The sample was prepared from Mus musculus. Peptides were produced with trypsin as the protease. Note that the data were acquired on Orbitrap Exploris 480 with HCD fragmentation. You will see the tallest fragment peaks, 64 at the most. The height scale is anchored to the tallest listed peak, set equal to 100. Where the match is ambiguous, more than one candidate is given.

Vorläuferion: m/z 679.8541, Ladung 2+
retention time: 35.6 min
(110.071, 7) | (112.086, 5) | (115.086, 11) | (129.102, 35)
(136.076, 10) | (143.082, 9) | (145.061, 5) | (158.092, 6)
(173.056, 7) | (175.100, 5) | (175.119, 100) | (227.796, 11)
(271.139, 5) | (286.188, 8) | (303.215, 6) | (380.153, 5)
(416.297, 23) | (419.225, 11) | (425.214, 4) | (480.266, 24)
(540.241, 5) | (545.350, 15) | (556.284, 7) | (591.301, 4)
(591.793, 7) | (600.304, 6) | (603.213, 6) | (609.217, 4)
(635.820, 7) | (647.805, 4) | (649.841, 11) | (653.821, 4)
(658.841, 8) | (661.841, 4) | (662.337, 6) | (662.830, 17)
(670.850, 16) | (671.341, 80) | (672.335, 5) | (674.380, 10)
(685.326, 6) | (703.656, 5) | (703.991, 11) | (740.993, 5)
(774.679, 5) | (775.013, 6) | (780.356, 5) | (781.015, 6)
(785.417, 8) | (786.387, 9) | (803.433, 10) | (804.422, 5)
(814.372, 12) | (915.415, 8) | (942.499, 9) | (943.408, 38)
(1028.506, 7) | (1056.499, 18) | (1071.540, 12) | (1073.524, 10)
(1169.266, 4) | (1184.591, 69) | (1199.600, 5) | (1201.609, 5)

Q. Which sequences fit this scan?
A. AAQEREEELKR
Chance of being right: 99%

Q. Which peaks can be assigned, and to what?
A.
112.086 imm(R-NH3)
115.086 a2
143.082 b2
158.092 y1-NH3
175.119 y1
271.139 b3
286.188 y2-NH3
303.215 y2
416.297 y3
480.266 y7++
545.350 y4
556.284 b5
600.304 y9-NH3++
635.820 y10-NH3++
670.850 precursor-H2O++
671.341 precursor-NH3++
674.380 y5
685.326 b6
785.417 y6-H2O
786.387 y6-NH3
803.433 y6
814.372 b7
915.415 a8
942.499 y7-NH3
943.408 b8
1028.506 a9
1056.499 b9
1071.540 y8-NH3
1184.591 b10
1199.600 y9-NH3

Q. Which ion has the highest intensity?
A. At m/z 175.119: y1, corresponding to the last residue (R), charge 1+.